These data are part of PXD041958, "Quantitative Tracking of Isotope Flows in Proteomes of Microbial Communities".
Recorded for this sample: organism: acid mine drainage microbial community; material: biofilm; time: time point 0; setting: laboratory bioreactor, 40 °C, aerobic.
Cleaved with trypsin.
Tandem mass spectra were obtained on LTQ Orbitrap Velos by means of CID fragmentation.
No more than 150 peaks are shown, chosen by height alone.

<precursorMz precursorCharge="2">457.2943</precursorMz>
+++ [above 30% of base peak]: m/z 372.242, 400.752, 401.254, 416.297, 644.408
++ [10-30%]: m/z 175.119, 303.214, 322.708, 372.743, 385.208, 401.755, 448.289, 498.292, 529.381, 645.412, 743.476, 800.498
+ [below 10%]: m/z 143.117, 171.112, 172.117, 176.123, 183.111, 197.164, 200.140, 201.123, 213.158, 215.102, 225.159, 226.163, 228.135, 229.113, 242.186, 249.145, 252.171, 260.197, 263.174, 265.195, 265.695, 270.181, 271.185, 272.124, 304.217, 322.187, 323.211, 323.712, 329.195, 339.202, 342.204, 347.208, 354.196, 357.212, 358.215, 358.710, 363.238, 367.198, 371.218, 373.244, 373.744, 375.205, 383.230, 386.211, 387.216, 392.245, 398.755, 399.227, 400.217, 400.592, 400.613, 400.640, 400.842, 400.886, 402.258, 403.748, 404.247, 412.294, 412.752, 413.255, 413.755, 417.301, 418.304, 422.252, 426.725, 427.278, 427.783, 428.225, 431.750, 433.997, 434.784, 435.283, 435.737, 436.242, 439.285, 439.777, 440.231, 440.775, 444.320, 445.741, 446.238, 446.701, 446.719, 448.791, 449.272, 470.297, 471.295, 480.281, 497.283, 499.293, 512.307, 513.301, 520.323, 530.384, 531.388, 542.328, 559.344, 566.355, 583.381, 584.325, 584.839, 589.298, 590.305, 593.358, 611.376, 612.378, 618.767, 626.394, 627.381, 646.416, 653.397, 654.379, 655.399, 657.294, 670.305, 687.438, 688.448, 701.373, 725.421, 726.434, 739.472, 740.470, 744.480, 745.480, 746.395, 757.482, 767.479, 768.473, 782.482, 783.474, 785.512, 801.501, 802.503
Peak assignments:
a2: 143.117
b2: 171.112
b2 iso1: 172.117
y1: 175.119
y1 iso1: 176.123
internal VN[Deamidated]: 215.102
a3: 242.186
b3-H2O: 252.171
y4^2+: 265.195
y4^2+ iso1: 265.695
b3: 270.181
b3 iso1: 271.185
internal GVN[Deamidated]: 272.124
y2: 303.214
y2 iso1: 304.217
y5^2+: 322.708
y5^2+ iso1: 323.211
y5^2+ iso2: 323.712
internal N[Deamidated]II: 342.204
a4: 357.212
a4 iso1: 358.215
b4-H2O: 367.198
y6^2+: 372.242
y6^2+ iso1: 372.743
y6^2+ iso2: 373.244
y6^2+ iso3: 373.744
b4: 385.208
b4 iso1: 386.211
b4 iso2: 387.216
y7^2+: 400.752
y7^2+ iso1: 401.254
y7^2+ iso2: 401.755
y7^2+ iso3: 402.258
y3: 416.297
y3 iso1: 417.301
y3 iso2: 418.304
precursor-H2O^2+: 448.289
precursor-H2O^2+ iso1: 448.791
a5: 470.297
b5-H2O: 480.281
b5: 498.292
b5 iso1: 499.293
y4: 529.381
y4 iso1: 530.384
y4 iso2: 531.388
a6: 583.381
b6: 611.376
b6 iso1: 612.378
y5-NH3: 627.381
y5: 644.408
y5 iso1: 645.412
y5 iso2: 646.416
b7: 739.472
b7 iso1: 740.470
y6: 743.476
y6 iso1: 744.480
y6 iso2: 745.480
y7-NH3: 783.474
y7: 800.498
y7 iso1: 801.501
y7 iso2: 802.503
Possible peptides:
1) IGVN[Deamidated]IIKR 99%
Chemical formula: C41H76N12O11 | Intensity explained: 85% | Backbone bonds with an ion: 7 of 7 | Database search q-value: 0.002 | Order not fixed by the main ion series: none